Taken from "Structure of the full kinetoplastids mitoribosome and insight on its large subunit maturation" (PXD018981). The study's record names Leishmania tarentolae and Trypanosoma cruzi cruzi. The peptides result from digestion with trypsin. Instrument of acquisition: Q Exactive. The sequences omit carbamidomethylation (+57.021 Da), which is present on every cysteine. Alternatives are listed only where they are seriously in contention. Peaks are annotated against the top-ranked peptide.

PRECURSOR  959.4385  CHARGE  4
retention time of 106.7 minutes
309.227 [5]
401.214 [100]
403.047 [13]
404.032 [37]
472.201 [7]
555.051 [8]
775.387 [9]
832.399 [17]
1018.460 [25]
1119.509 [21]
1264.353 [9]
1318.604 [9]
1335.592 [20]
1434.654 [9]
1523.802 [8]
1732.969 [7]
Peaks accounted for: y3 +PER at 401.214, y7 at 832.399, y9 +GE at 1018.460, y10 +T at 1119.509, y12 +SE at 1335.592, y13 +V at 1434.654
Ranking:
  AHGDGTEASLGEEAAKAAASSSTTEAVSETGEGCTLPER (60%)
Precursor neutral mass: 3833.725 Da